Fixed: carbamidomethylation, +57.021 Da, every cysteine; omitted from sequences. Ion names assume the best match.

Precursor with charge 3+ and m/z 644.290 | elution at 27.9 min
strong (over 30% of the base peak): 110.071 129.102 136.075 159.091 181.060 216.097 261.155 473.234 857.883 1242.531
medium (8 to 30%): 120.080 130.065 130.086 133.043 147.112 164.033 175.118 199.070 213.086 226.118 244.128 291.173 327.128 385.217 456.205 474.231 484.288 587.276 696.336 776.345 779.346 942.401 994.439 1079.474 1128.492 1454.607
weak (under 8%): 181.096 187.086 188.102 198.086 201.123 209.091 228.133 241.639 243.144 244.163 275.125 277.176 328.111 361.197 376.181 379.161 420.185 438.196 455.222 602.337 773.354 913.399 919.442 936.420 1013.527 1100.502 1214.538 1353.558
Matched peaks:
m/z 147.11: y1 +K
m/z 261.16: y2 +N
m/z 376.18: y3 +D
m/z 473.23: y4 +P
m/z 587.28: y5 +N
m/z 773.35: y6 +W
m/z 936.42: y7 +Y
m/z 696.34: y11^2
m/z 776.35: y12^2 +C
m/z 857.88: y13^2 +Y
m/z 216.10: b2 +SQ
m/z 379.16: b3 +Y
m/z 994.44: b8
m/z 129.10: y1-H2O
m/z 130.09: y1-NH3
m/z 243.14: y2-H2O
m/z 244.13: y2-NH3
m/z 455.22: y4-H2O
m/z 456.21: y4-NH3
m/z 913.40: y14-NH3^2
m/z 198.09: b2-H2O
m/z 199.07: b2-NH3
m/z 188.10: a2
m/z 213.09: int(PD)
m/z 327.13: int(NPD)
m/z 133.04: immonium C(cam)
m/z 136.08: immonium Y
m/z 159.09: immonium W
Putative peptide: SQYCGRLEYWNPDNK at M+1, fairly confident, 90%
Modified residues: only the fixed ones
Chemical formula: C84H120N24O27S
Monoisotopic mass: 1928.8475 Da
Explained intensity: 61%
Cleavages seen: 10 of 14
From protein: IGF-like family receptor 1 (IGFLR1, Q9H665)
Organism: Homo sapiens
Residues whose order the peaks leave open: S1-Q2, G5-E8

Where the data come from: Species sampled: Homo sapiens. Conditions of this sample: material: urine; clinical group: healthy; extract: protein fraction (ultrafiltration retentate, digested); fraction: fraction 7-9; method: LC-MS/MS, Q Exactive. The data were collected using HCD fragmentation.